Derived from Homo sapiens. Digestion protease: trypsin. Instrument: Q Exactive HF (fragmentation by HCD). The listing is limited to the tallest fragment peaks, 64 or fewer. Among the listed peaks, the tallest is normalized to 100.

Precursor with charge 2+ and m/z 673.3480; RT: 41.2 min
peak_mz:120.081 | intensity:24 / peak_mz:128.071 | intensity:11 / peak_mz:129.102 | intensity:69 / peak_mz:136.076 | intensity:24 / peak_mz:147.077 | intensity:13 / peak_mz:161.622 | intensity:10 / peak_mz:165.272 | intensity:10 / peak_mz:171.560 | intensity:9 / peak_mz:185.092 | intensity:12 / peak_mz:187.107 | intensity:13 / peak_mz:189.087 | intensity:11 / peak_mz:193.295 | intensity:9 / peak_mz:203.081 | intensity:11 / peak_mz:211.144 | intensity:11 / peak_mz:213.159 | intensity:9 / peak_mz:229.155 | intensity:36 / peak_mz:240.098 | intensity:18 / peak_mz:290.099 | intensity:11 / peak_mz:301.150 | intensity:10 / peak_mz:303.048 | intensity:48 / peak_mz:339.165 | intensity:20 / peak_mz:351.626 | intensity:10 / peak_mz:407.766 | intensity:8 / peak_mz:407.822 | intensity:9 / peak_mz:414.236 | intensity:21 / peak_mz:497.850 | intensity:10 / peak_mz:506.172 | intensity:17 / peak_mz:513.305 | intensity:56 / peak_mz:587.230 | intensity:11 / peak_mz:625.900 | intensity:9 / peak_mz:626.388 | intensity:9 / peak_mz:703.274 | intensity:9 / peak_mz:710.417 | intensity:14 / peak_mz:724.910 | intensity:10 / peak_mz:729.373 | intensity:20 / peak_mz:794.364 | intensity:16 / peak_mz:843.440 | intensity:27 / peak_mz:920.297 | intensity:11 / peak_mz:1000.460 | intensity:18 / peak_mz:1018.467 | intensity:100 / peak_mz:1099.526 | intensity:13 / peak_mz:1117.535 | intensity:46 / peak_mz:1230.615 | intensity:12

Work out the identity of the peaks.
1018.467 (b10); 513.305 (b5); 1117.535 (b11); 229.155 (y2); 414.236 (b4); 729.373 (b7); 1000.460 (b10-H2O); 1099.526 (b11-H2O); 1230.615 (b12); 290.099 (internal-SSD); 211.144 (y2-H2O); 301.150 (b3)

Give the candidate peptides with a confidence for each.
1. DGKLVSESSDVLP: 0.99

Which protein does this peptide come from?
Keratin, type II cytoskeletal 8 (KRT8, P05787), residues 470 to 482.